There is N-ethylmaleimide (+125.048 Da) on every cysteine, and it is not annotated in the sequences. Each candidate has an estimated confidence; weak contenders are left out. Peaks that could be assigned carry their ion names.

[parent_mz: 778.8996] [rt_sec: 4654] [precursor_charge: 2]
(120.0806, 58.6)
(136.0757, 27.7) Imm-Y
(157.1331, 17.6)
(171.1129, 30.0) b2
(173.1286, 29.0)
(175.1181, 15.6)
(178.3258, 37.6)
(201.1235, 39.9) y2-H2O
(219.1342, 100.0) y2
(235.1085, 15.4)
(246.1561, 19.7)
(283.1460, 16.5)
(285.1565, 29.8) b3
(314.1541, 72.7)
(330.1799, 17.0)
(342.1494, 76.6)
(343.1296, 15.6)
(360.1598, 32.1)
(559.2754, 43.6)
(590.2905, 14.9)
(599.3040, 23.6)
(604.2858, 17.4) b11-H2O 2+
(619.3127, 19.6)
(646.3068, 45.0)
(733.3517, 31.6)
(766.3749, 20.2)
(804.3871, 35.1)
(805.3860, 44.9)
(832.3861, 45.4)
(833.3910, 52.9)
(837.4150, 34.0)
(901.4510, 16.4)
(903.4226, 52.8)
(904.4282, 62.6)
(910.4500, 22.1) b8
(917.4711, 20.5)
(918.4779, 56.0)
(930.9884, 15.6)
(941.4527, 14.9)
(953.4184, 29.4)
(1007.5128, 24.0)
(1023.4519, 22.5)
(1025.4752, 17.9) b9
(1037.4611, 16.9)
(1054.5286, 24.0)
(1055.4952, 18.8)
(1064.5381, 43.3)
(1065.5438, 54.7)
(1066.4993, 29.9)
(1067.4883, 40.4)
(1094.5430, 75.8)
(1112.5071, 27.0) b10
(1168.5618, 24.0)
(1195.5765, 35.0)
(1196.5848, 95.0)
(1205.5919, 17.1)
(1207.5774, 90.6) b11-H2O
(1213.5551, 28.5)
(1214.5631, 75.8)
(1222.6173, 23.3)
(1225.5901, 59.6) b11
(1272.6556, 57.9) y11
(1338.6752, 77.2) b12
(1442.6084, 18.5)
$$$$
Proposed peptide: VANPEYHVDSILSL
Confidence: 99%
Lower-ranked matches: -
Modified residues: none; Molecular formula: C70H109N17O23; Monoisotopic mass: 1555.7882 Da; Matched intensity: 25%; Bonds covered: 7 of 13; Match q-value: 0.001; Precursor neutral mass: 1555.785 Da; Specificity: one end was not made by the enzyme

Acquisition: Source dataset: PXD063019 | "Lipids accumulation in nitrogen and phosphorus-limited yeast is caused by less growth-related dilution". Species in the dataset: Yarrowia lipolytica and Rhodotorula toruloides. Cryomilled cells lysed in SDS, reduced, NEM-alkylated, methanol-chloroform precipitated, UPS2 spiked, LysC/trypsin digested, medium-pH reverse-phase fractionated into 24 fractions; label-free DDA on nLC-1200 with Orbitrap Fusion Lumos, 90-min gradient. Experimental condition: strain: IFO0880; material: cells; method: label-free data-dependent acquisition, Orbitrap Fusion Lumos. The digestion used trypsin. For these spectra the fragmentation method was HCD.